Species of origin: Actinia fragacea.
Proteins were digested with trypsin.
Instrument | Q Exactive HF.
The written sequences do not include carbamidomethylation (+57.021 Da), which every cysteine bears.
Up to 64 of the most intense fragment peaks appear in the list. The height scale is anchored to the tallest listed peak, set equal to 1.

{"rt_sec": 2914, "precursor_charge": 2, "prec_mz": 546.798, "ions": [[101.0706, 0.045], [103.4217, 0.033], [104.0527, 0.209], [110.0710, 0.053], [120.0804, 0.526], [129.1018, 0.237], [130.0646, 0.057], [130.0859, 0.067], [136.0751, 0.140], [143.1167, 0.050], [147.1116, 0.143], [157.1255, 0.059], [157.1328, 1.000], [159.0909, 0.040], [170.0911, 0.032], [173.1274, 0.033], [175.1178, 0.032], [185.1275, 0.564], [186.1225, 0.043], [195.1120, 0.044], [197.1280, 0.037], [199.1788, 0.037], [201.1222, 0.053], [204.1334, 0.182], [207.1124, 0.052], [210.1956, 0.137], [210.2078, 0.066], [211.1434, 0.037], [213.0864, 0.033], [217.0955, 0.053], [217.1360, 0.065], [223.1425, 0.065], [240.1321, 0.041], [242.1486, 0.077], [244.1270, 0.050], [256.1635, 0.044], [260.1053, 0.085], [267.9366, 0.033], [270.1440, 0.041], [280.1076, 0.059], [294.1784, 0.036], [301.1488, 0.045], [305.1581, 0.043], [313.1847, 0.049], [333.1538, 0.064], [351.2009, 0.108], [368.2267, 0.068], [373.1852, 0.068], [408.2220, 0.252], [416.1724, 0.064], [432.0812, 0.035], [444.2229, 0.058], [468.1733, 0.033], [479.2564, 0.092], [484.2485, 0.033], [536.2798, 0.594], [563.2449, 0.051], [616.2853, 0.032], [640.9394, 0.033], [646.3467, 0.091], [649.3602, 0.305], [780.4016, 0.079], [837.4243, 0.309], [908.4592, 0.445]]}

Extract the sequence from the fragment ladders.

Precursor at m/z 546.798 and 2+, hence neutral mass 1091.581 Da.

Series: y; read from: C-terminus; start: water plus a proton (19.018):
y1 147.1116: +128.0938 = K
y2 204.1334: +57.0218 = G
y3 351.2009: +147.0675 = F
y4 408.2220: +57.0211 = G
y5 479.2564: +71.0344 = A
y6 536.2798: +57.0234 = G
y7 649.3602: +113.0804 = L/I
y8 780.4016: +131.0414 = M
y9 837.4243: +57.0227 = G
y10 908.4592: +71.0349 = A
Gap from the last y ion to MH+: 184.13 = tentatively A + L/I, order unknown

From a start of one proton (1.007), the b ions read from the N-terminal end:
b2 185.1275: +184.1202 = tentatively A + L/I, order unknown
b3 256.1635: +71.0360 = A
b4 313.1847: +57.0212 = G
b5 444.2229: +131.0382 = M

These steps get as far as [184.1202 Da]AGMLGAGFGK, leaving the gaps open. L = Leu or Ile.

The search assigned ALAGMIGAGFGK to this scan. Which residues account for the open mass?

The gap of 184.1202 is AL, calculated 184.121.
Peptide mass: 1091.580 Da (calculated).

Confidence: 99%
Fragment assignments: imm M 104.05, imm F 120.08, y1-H2O+ 129.10, y1-NH3+ 130.09, y1+ 147.11, a2+ 157.13, b2+ 185.13, y2-H2O+ 186.12, y2+ 204.13, internal LAG 242.15, b3+ 256.16, internal AGM 260.11, b4+ 313.18, internal GAGF 333.15, y3+ 351.20, internal LAGM 373.19, y4+ 408.22, b5+ 444.22, y5+ 479.26, y6+ 536.28, y7+ 649.36, y8+ 780.40, y9+ 837.42, y10+ 908.46